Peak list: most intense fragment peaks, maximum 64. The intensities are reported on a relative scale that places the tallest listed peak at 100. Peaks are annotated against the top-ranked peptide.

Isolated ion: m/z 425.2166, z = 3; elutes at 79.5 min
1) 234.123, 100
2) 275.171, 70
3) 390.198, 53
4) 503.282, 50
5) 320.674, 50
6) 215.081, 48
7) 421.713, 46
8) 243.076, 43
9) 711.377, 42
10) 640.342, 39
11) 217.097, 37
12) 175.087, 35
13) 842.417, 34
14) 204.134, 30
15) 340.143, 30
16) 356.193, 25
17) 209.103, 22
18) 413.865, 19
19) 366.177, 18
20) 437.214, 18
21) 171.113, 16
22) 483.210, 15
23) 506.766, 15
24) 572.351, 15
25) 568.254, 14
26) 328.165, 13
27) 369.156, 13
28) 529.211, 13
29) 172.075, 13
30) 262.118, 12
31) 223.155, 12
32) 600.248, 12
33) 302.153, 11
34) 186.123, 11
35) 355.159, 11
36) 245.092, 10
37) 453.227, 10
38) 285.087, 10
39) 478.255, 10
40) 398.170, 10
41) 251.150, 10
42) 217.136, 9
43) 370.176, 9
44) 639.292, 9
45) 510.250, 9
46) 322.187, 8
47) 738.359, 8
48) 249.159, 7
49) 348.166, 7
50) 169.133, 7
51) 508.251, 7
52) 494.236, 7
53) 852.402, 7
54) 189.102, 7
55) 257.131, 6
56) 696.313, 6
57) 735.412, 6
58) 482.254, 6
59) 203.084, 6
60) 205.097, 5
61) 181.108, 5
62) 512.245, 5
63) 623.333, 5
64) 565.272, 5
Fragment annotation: y2 +GK 204.134, y3 +A 275.171, y4 +D 390.198, y5 +I 503.282, y6 +H 640.342, y6^2 320.674, y7 +A 711.377, y7^2 356.193, y8 +M 842.417, y8^2 421.713, y9^2 +I 478.255, y10^2 +G 506.766, b2 +NF 262.118, y2-18 186.123, b2-17 245.092, a2 234.123, internal-GI 171.113, internal-AH-28 181.108, internal-MA 203.084, internal-FG 205.097, internal-AH 209.103, internal-HI-28 223.155, internal-HI 251.150, internal-GIM 302.153, internal-AHI 322.187, internal-MAH 340.143, internal-HID 366.177, internal-AHID 437.214, internal-IMAH 453.227
What it could be: {"NFGIMAHIDAGK": 0.99}
Mods: none
Explained intensity: 63%
Cleavages seen: 9 of 11
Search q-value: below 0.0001
Protein: Elongation factor G (fusA, Q5LMR4)
Residues: 12-23
Measured neutral mass: 1272.628 Da
Order not fixed by the main ion series: N1-F2, G11-K12

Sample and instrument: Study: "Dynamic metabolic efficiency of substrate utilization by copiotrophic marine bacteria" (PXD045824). The study's record names Alteromonas macleodii and Ruegeria pomeroyi DSS-3. Recorded for this sample: strain: DSS-3; material: cells; medium: acetate. The proteins were cleaved with trypsin. The instrument used was Orbitrap Fusion.